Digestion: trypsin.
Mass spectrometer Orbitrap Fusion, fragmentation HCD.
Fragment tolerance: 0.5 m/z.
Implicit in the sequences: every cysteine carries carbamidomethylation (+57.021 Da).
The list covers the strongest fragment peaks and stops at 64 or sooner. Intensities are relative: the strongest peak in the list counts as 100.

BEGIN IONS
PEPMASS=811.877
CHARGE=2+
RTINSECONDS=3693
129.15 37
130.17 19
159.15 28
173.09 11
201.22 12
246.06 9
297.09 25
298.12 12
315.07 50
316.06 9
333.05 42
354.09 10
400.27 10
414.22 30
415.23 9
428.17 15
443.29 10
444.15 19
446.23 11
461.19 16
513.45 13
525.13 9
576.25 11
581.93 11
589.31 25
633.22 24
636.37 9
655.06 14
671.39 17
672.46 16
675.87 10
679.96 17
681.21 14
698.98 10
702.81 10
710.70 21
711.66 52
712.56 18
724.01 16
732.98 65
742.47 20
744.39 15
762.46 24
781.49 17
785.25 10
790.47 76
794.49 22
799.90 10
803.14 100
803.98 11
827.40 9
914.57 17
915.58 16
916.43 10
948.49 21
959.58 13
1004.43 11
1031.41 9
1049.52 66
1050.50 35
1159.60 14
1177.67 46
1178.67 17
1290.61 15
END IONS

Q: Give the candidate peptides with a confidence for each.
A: [+43.0058]-DSSLKTWEGDQWK
ID confidence: good

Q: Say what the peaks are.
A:
129.15 → y1-H2O
246.06 → b2
315.07 → b3-H2O or y2-H2O
333.05 → b3 or y2
428.17 → b4-H2O
443.29 → y3-H2O
446.23 → b4
461.19 → y3
576.25 → y4
589.31 → y9^2
633.22 → y5
732.98 → y12^2
744.39 → y6-H2O
762.46 → y6
803.14 → precursor-H2O^2
948.49 → y7
1049.52 → y8
1050.50 → y8 M+1
1159.60 → y9-H2O
1177.67 → y9
1178.67 → y9 M+1
1290.61 → y10 or b11

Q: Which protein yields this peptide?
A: Putative PQQ-linked dehydrogenase (TK0001_4166, A0A2N9ATZ4), residues 244 to 256 (other genes whose proteins hold it: 2).

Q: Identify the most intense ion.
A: What appears at m/z 803.14 is precursor-H2O^2, namely the whole peptide after loss of water.

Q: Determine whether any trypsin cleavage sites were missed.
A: Yes, 1; the enzyme did not cut after K5.